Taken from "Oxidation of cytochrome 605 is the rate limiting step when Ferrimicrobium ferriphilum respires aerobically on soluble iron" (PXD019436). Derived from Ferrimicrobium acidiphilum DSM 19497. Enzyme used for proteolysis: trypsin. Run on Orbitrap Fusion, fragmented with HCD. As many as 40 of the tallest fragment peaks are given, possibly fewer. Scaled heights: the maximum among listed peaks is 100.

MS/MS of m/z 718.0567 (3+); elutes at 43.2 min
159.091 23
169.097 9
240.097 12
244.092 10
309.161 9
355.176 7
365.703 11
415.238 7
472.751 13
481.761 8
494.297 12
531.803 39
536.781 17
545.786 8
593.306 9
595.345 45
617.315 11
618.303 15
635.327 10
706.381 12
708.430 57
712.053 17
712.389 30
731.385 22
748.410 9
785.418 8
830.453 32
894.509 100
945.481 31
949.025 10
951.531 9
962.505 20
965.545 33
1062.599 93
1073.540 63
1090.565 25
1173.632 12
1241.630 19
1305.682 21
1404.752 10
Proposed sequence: unidentified
Neutral mass: 2151.148 Da